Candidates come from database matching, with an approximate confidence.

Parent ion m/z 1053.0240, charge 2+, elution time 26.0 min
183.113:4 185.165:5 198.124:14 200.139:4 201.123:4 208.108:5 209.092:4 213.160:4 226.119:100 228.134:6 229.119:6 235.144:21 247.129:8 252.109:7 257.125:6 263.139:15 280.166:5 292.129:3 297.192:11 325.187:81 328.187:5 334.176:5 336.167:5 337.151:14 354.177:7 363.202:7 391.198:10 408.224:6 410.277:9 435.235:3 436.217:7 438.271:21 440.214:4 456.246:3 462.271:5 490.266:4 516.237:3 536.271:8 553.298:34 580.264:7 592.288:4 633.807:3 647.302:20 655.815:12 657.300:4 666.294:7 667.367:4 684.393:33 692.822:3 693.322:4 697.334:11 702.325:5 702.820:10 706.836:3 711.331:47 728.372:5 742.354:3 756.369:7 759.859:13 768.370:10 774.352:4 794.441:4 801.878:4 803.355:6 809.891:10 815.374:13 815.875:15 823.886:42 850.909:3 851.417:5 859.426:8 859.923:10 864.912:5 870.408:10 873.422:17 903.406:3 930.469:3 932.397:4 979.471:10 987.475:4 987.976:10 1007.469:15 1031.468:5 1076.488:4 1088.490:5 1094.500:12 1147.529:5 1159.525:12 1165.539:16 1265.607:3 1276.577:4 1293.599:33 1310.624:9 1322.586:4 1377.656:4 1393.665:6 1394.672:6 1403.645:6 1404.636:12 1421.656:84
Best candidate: VYAGVEHNHSAQQPQVLDI
Confidence in the match: 99%
Modifications: none; Precursor mass error: -0.2 ppm; Cleavages seen: 16 of 18; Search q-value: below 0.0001; Protein match: Large ribosomal subunit protein uL13 (rplM, B6ELJ5); Protein's organism: Aliivibrio salmonicida; Neutral mass: 2104.033 Da
Explained peaks:
226.12 → internal QP
1421.66 → b13
325.19 → internal PQV
711.33 → b13^2+
823.89 → b15^2+
553.30 → internal PQVLD
684.39 → y6
1293.60 → b12
235.14 → a2
438.27 → internal PQVL
647.30 → b12^2+
873.42 → b16^2+
1165.54 → b11
815.88 → b15-NH3^2+ M+1
263.14 → b2
1007.47 → b9
198.12 → internal QP-CO
815.37 → b15-NH3^2+
759.86 → b14^2+
1404.64 → b13-NH3
1094.50 → b10
391.20 → b4
979.47 → a9
870.41 → b8
702.82 → b13-NH3^2+
987.98 → b18^2+ M+1
247.13 → y2
363.20 → a4
354.18 → internal QQP
756.37 → b7
252.11 → internal HN
1403.65 → b13-H2O
228.13 → internal QV
1394.67 → a13 M+1
257.13 → internal QQ
229.12 → y2-H2O
1393.67 → a13
1147.53 → b11-H2O
864.91 → b16-NH3^2+
462.27 → a5
334.18 → b3
702.33 → b13-H2O^2+
185.17 → internal VL-CO
728.37 → a7
328.19 → internal VLD
1076.49 → b10-H2O
490.27 → b5
1276.58 → b12-NH3
667.37 → y6-NH3
987.48 → b18^2+
794.44 → y7-H2O
213.16 → internal VL
200.14 → internal QV-CO
292.13 → internal YAG
456.25 → internal QVLD
1265.61 → a12

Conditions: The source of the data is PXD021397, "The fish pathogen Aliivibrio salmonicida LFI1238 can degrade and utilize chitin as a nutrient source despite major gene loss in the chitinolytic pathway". Organism of origin: Aliivibrio salmonicida LFI1238. Conditions of this sample: strain: LFI1238; medium: minimal medium with 1% beta-chitin as sole carbon source; time: mid-exponential phase. Proteolysis: trypsin. Data were collected with HCD fragmentation on Q Exactive.